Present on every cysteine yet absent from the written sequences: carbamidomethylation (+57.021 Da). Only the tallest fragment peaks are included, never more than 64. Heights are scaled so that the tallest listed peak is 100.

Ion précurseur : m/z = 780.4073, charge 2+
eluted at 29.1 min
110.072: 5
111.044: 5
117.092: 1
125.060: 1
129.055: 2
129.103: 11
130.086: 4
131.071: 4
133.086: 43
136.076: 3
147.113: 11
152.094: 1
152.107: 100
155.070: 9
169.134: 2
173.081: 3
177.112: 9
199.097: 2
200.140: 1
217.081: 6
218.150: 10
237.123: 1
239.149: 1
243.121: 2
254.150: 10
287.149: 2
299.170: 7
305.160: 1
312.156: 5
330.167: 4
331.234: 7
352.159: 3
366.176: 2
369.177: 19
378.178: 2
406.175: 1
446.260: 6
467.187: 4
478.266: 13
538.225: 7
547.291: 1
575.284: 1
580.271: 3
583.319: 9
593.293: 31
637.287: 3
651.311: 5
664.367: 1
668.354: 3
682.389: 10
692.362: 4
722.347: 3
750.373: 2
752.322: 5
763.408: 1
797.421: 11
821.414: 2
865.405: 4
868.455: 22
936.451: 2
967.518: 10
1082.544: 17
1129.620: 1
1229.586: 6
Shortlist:
- [Gln->pyro-Glu]-QLGK[Crotonyl]DVADVHDIAK | high
Mods: cyclisation to pyroglutamate on the N-terminus and crotonylation on K4
Chemical formula: C69H110N18O23
Theoretical neutral mass: 1558.7991 Da
Error: +0.6 ppm
Cleavages seen: 11 of 13
Protein match: Flavodoxin 1 (fldA, P61951)
Species: Escherichia coli
Neutral mass: 1558.800 Da
Fragment ions:
110.072: imm. H
129.103: y1-H2O
130.086: y1-NH3
147.113: y1
200.140: y2-H2O
218.150: y2
254.150: a3
331.234: y3
352.159: int(DVH)
366.176: int(HDI)
369.177: int(GK[Crotonyl]D)
446.260: y4
467.187: int(DVHD)
478.266: b4
575.284: b5-H2O
583.319: y5
593.293: b5
664.367: a6
668.354: y12 2+
682.389: y6
692.362: b6
763.408: b7
797.421: y7
868.455: y8
967.518: y9
1082.544: y10
1229.586: b11

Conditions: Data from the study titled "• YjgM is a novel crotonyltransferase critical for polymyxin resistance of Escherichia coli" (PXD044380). The sample was taken from Escherichia coli. Sample details: material: whole-cell protein; genotype: wild type; extract: crotonyl-lysine peptide enrichment. Proteins were digested with trypsin. For these measurements the instrument was Q Exactive and fragmentation was done by HCD.